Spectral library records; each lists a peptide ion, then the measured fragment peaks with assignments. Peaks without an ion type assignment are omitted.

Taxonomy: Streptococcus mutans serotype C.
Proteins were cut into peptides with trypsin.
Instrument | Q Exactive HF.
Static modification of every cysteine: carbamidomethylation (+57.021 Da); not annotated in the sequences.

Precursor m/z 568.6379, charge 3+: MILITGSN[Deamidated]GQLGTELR
• 145.060: 272 [int(GS)]
• 158.093: 416 [y1-NH3]
• 159.076: 1149 [int(TG)]
• 175.119: 2041 [y1]
• 187.144: 294 [int(IT-CO)]
• 197.129: 393 [int(IT-H2O)]
• 199.180: 2387 [int(IL-CO)]
• 215.139: 897 [int(IT)]
• 217.137: 7187 [a2]
• 227.174: 1014 [int(IL)]
• 245.132: 4414 [b2]
• 288.202: 2646 [y2]
• 301.115: 509 [int(N[Deamidated]GQ)]
• 328.223: 257 [int(LIT)]
• 358.215: 2661 [b3]
• 361.133: 258 [int(TGSN[Deamidated])]
• 399.724: 460 [y7-H2O^2+]
• 417.240: 302 [y3]
• 471.298: 348 [b4]
• 518.291: 1241 [y4]
• 557.304: 950 [y5-H2O]
• 575.314: 9999 [y5]
• 671.377: 398 [y6-NH3]
• 688.398: 4401 [y6]
• 799.436: 308 [y7-NH3]
• 816.449: 350 [y7]
• 873.471: 1586 [y8]
• 988.510: 444 [y9]
• 1132.554: 434 [y11]
• 1233.606: 328 [y12]
Certainty: near certain, 98%

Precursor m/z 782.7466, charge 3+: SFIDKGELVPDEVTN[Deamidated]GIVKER
• 175.119: 936 [y1]
• 207.113: 3383 [a2]
• 213.087: 4641 [int(PD)]
• 235.107: 2990 [b2]
• 342.129: 6703 [int(PDE)]
• 351.219: 892 [y6^2+]
• 441.195: 1178 [int(VPDE)]
• 531.324: 1369 [y4]
• 679.351: 1211 [y12^2+]
• 701.430: 6049 [y6]
• 777.376: 1252 [b7]
• 816.450: 7441 [y7]
• 890.451: 2964 [b8]
• 917.499: 9999 [y8]
• 989.525: 4455 [b9]
• 1016.562: 1555 [y9]
• 1357.683: 3137 [y12]
Certainty: near certain, 99%